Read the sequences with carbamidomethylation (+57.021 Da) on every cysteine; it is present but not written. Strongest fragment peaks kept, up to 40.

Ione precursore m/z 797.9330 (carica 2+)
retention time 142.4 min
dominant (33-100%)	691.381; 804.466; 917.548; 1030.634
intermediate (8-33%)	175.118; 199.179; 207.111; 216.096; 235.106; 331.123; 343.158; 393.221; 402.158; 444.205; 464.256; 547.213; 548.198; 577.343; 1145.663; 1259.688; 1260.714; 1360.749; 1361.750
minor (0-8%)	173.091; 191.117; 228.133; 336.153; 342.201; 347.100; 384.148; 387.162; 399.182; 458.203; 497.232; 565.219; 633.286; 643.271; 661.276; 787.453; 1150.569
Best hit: YATNDLIINLAAFR
Certainty: confident
Modifications: none | Molecular formula: C73H115N19O21 | Monoisotopic mass: 1593.8515 Da | Precursor mass error: -0.0 ppm | Matched intensity: 90% | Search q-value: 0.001 | Residues the ladder does not order: Y1-A2, A12-F13
Peak annotations: 173.091 AT internal, 175.118 y1, 207.111 a2, 216.096 TN internal, 228.133 IN internal, 235.106 b2, 331.123 TND internal, 336.153 b3, 342.201 DLI internal, 343.158 NDL internal, 393.221 y3, 402.158 ATND internal, 444.205 TNDL internal, 464.256 y4, 547.213 b5-H2O, 548.198 b5-NH3, 565.219 b5, 577.343 y5, 661.276 b6-NH3, 691.381 y6, 804.466 y7, 917.548 y8, 1030.634 y9, 1145.663 y10, 1259.688 y11, 1360.749 y12, 1361.750 y12 13C

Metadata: enzyme=trypsin. MS/MS acquired on Q Exactive.